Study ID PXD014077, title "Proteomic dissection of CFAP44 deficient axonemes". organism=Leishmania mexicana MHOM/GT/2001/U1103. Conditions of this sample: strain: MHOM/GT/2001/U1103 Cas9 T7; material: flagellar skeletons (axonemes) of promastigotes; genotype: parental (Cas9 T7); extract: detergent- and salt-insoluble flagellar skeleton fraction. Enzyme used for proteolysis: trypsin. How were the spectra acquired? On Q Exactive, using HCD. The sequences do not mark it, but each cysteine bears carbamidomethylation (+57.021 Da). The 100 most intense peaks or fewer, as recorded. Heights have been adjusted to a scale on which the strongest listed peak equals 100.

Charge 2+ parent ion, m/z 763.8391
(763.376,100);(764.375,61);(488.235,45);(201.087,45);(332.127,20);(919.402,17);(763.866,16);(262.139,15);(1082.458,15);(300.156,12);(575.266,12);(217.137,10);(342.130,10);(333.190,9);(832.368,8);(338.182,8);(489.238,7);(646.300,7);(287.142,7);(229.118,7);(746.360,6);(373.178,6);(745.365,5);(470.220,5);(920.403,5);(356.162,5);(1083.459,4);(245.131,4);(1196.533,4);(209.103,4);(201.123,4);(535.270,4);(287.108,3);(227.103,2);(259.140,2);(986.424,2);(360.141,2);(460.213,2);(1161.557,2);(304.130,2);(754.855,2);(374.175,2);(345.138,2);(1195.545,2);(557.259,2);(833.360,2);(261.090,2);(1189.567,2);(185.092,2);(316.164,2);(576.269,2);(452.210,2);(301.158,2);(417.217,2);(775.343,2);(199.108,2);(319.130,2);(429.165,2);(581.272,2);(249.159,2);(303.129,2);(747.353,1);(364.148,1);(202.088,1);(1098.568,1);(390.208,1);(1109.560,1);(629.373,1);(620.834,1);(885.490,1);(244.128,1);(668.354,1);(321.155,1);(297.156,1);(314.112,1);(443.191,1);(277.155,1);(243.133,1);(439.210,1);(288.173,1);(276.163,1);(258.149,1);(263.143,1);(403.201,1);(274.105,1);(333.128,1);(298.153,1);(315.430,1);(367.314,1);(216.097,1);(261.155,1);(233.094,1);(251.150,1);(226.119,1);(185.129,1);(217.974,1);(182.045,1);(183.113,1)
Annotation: [(488.235, "y(4)"), (201.087, "b(2)"), (332.127, "b(3)"), (919.402, "y(9)"), (262.139, "y(2)"), (1082.458, "y(10)"), (575.266, "y(5)"), (217.137, "internal-ML-CO"), (342.130, "internal-PED"), (832.368, "y(8)"), (489.238, "y(4) 13C"), (646.300, "y(6)"), (470.220, "y(4)-H2O"), (920.403, "y(9) 13C"), (356.162, "internal-EML-H2O"), (1083.459, "y(10) 13C"), (245.131, "internal-ML"), (227.103, "internal-PE"), (304.130, "a(3)"), (374.175, "internal-EML"), (345.138, "internal-SGEA"), (1195.545, "y(11)"), (557.259, "y(5)-H2O"), (261.090, "internal-EM"), (185.092, "internal-SP"), (576.269, "y(5) 13C"), (775.343, "y(7)"), (199.108, "internal-PE-CO"), (249.159, "internal-LY-CO"), (244.128, "y(2)-H2O"), (277.155, "internal-LY"), (263.143, "y(2) 13C"), (274.105, "internal-SGE"), (333.128, "b(3) 13C"), (233.094, "internal-EM-CO")]
Sequences that fit:
* AEMLYSGEASPEDK (0.99)
Matched intensity: 45%; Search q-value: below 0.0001; Species: Leishmania mexicana; Residues the ladder does not order: A1-E2, P11-E12, D13-K14